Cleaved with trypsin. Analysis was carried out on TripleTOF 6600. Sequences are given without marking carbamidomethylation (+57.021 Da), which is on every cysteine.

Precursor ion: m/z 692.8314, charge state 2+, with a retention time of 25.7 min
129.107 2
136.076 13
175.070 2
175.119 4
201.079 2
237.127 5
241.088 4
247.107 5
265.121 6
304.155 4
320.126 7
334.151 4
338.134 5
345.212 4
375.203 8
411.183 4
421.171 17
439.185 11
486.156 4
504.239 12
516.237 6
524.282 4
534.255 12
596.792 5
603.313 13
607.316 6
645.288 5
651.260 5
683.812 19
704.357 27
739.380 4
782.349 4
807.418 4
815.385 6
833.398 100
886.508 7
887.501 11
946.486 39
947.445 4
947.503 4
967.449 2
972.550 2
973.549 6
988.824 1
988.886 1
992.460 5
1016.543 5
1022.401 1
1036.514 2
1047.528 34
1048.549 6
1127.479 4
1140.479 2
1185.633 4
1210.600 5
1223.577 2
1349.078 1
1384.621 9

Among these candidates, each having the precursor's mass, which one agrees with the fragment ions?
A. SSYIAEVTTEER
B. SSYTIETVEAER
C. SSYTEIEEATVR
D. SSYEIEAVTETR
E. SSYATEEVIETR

Candidate B, SSYTIETVEAER. Matched ions (b and y): 6 for A, 13 for B, 8 for C, 5 for D and 5 for E.

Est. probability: 0.99
Peak labels: 136.08 Imm-Y | 175.07 b2 | 175.12 y1 | 247.11 internal YT-H2O | 265.12 internal YT | 320.13 b3-H2O | 338.13 b3 | 375.20 y3 | 421.17 b4-H2O | 439.19 b4 | 504.24 y4 | 534.26 b5-H2O | 596.79 y10-H2O 2+ | 603.31 y5 | 704.36 y6 | 782.35 b7 | 815.39 y7-H2O | 833.40 y7 | 946.49 y8 | 992.46 b9-H2O | 1047.53 y9 | 1210.60 y10